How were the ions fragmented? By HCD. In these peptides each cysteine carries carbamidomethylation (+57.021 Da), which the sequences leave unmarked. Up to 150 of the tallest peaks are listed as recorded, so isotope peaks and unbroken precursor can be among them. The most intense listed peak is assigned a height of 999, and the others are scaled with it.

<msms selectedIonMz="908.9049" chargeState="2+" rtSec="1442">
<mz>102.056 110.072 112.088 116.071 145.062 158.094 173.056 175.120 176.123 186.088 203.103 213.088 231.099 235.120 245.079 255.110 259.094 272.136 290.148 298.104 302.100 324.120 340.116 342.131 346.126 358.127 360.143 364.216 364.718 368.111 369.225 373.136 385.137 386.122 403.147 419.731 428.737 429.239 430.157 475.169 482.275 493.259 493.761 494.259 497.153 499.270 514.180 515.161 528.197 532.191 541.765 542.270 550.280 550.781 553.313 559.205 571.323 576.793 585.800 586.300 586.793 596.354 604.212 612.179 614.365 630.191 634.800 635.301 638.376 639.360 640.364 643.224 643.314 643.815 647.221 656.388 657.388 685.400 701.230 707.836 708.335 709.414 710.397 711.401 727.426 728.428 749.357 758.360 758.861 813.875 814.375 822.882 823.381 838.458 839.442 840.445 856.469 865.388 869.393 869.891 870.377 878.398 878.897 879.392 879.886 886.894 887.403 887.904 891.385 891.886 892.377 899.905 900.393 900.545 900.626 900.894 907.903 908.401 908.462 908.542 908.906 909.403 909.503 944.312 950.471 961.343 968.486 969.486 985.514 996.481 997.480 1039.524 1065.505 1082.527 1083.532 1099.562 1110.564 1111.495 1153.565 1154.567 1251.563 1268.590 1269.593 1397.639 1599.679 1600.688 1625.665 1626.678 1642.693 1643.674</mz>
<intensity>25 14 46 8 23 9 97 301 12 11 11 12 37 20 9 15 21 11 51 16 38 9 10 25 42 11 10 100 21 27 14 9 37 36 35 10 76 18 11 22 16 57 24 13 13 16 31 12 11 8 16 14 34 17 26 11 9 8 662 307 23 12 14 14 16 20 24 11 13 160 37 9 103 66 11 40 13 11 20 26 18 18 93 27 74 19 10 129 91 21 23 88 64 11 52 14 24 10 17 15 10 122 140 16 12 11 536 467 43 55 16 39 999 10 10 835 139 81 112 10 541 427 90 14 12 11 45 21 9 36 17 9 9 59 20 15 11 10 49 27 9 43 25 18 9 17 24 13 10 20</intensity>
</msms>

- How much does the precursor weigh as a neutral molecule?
  1815.795 Da, the result of (m/z minus 1.00728) times 2.

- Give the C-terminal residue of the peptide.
  Arginine (R).

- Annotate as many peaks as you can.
  175.120 y1 +R | 290.148 y2 +D | 656.388 y5 +PLR | 727.426 y6 +A | 856.469 y7 +E | 428.737 y7²⁺ | 985.514 y8 +E | 493.259 y8²⁺ | 1099.562 y9 +N | 550.280 y9²⁺ | 585.800 y10²⁺ +A | 643.314 y11²⁺ +D | 707.836 y12²⁺ +E | 758.360 y13²⁺ +T | 822.882 y14²⁺ +E | 173.056 b1 +[Carbamyl]-E | 302.100 b2 +E | 403.147 b3 +T | 532.191 b4 +E | 647.221 b5 +D | 961.343 b8 +ANE | 1642.693 b14 | 158.094 y1-NH3 | 272.136 y2-H2O | 638.376 y5-H2O | 639.360 y5-NH3 | 709.414 y6-H2O | 710.397 y6-NH3 | 838.458 y7-H2O | 839.442 y7-NH3 | 419.731 y7-H2O²⁺ | 968.486 y8-NH3 | 1082.527 y9-NH3 | 541.765 y9-NH3²⁺ | 1153.565 y10-NH3 | 576.793 y10-H2O²⁺ | 1268.590 y11-NH3 | 634.800 y11-NH3²⁺ | 1397.639 y12-NH3 | 749.357 y13-H2O²⁺ | 813.875 y14-H2O²⁺ | 814.375 y14-NH3²⁺ | 385.137 b3-H2O | 514.180 b4-H2O | 944.312 b8-NH3 | 1625.665 b14-NH3 | 145.062 a1 | 899.905 p-H2O²⁺ | 900.393 p-NH3²⁺ | 908.906 p²⁺ | 186.088 internal-AN | 203.103 internal-ET-CO | 213.088 internal-ET-H2O | 231.099 internal-ET | 245.079 internal-ED | 259.094 internal-EE | 342.131 internal-ETE-H2O | 346.126 internal-TED | 360.143 internal-ETE | 373.136 internal-NEE | 430.157 internal-EDAN | 475.169 internal-ETED | 482.275 internal-PLRD | 102.056 imm E | 112.088 imm R-NH3 | 176.123 y1 isotope | 429.239 y7²⁺ isotope | 493.761 y8²⁺ isotope | 494.259 y8²⁺ 2nd isotope | 542.270 y9-NH3²⁺ isotope | 550.781 y9²⁺ isotope | 586.300 y10²⁺ isotope | 635.301 y11-NH3²⁺ isotope | 640.364 y5-NH3 isotope | 643.815 y11²⁺ isotope | 657.388 y5 isotope | 708.335 y12²⁺ isotope | 711.401 y6-NH3 isotope | 728.428 y6 isotope | 758.861 y13²⁺ isotope | 823.381 y14²⁺ isotope | 840.445 y7-NH3 isotope | 900.894 p-NH3²⁺ isotope | 909.403 p²⁺ isotope | 969.486 y8-NH3 isotope | 1083.532 y9-NH3 isotope | 1154.567 y10-NH3 isotope | 1269.593 y11-NH3 isotope | 1626.678 b14-NH3 isotope

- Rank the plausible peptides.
  [Carbamyl]-EETEDANEEAPLRDR (prob. 0.99)

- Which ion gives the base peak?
  It is p-NH3²⁺ at m/z 900.393: the whole peptide after loss of ammonia.

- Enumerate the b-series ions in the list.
  b1, b2, b3, b4, b5, b8 and b14.

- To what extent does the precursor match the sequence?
  Theoretical m/z = 908.9008, thus error = +4.5 ppm.